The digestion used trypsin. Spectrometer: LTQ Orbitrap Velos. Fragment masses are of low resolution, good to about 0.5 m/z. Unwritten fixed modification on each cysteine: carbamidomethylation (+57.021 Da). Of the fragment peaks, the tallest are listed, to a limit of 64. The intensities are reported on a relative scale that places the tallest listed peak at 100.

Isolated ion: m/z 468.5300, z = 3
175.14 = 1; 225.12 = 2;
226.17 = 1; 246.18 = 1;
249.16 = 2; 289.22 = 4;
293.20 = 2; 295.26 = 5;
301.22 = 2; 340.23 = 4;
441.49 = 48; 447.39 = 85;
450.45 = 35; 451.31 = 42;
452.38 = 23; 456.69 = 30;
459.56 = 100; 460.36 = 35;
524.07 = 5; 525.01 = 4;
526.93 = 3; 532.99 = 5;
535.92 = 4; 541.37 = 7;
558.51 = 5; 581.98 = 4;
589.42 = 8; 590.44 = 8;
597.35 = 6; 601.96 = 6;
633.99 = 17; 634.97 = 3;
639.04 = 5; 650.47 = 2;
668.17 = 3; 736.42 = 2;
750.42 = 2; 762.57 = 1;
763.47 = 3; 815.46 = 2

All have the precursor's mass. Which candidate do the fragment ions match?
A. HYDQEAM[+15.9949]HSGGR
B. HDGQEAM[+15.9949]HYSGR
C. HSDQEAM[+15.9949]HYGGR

Candidate C.

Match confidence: near certain, 99%
Ion assignments: 289.22 [y3], 589.42 [y5], 295.26 [y5^2], 736.42 [y6], 532.99 [y9^2], 633.99 [y11^2], 340.23 [b3], 597.35 [b5], 815.46 [b7], 558.51 [b9^2]